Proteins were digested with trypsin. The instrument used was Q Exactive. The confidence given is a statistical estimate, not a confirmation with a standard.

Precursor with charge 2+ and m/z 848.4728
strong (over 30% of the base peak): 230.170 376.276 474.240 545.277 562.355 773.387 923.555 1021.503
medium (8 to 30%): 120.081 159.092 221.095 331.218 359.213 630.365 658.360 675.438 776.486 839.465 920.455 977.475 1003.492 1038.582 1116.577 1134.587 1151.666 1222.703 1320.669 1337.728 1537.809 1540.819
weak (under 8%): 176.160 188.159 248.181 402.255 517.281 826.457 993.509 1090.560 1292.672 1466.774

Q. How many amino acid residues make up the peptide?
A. Its length is 10 residues.

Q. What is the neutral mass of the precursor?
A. By the relation M = (m/z − 1.00728) × 2, M is 1694.931 Da.

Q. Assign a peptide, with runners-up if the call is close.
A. [+229.1629]-EDALDFTLWK[+229.1629]
Assignment confidence: 0.99

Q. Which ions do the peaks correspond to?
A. 120.081 [F immonium], 159.092 [W immonium], 230.170 [intact tag], 331.218 [a1+], 359.213 [b1+], 376.276 [y1+], 474.240 [b2+], 517.281 [a3+], 545.277 [b3+], 562.355 [y2+], 630.365 [a4+], 658.360 [b4+], 675.438 [y3+], 773.387 [b5+], 776.486 [y4+], 839.465 [precursor-H2O++], 920.455 [b6+], 923.555 [y5+], 993.509 [a7+], 1003.492 [b7-H2O+], 1021.503 [b7+], 1038.582 [y6+], 1116.577 [b8-H2O+], 1134.587 [b8+], 1151.666 [y7+], 1222.703 [y8+], 1292.672 [a9+], 1320.669 [b9+], 1337.728 [y9+]

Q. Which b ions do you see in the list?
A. b1, b2, b3, b4, b5, b6, b7, b8 and b9.

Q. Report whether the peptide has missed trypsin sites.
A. Missed sites: 0.

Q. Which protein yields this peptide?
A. Cysteine--tRNA ligase (cysS, Q932G0), residues 175 to 184.

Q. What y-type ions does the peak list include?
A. y1, y2, y3, y4, y5, y6, y7, y8 and y9.